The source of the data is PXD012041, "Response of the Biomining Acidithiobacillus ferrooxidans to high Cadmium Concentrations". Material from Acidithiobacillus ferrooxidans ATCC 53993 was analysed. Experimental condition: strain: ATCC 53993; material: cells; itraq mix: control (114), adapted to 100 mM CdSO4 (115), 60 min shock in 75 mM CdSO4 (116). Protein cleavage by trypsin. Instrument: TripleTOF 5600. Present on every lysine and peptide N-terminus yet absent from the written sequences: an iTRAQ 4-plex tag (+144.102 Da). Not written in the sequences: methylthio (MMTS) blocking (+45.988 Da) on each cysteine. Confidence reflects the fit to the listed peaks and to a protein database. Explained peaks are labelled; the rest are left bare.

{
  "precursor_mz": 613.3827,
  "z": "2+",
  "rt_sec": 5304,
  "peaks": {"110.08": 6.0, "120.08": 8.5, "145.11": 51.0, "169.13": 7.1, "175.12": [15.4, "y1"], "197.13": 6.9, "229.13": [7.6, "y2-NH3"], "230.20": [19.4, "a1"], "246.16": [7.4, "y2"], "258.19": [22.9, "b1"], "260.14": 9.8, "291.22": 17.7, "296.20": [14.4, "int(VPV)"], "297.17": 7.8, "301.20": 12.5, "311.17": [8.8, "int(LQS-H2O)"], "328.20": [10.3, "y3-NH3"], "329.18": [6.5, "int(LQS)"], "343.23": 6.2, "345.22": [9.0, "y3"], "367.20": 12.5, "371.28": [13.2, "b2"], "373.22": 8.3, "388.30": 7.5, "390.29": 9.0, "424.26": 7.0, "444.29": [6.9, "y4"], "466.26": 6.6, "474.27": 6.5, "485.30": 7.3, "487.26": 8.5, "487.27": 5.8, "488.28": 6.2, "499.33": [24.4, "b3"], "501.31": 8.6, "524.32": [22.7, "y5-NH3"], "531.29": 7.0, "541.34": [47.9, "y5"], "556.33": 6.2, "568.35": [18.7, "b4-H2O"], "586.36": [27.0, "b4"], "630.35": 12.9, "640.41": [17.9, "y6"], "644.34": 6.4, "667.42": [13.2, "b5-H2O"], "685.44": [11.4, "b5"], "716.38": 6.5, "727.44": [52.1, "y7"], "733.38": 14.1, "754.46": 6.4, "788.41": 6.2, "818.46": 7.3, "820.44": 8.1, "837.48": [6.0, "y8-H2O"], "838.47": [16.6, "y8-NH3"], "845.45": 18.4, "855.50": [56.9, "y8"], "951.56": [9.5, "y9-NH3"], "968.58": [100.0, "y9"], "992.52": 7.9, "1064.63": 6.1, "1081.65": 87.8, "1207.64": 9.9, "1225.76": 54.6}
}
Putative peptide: ILQSVPVVAR (confidence 99%)
Modified residues: only the fixed ones | Formula: C53[13C]3H100N15[15N]O14 | Calculated monoisotopic mass: 1224.7676 Da | Bonds covered: 9 of 9 | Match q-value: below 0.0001 | Protein's organism: Acidithiobacillus ferrooxidans | Neutral mass: 1224.751 Da | Residues the ladder does not order: none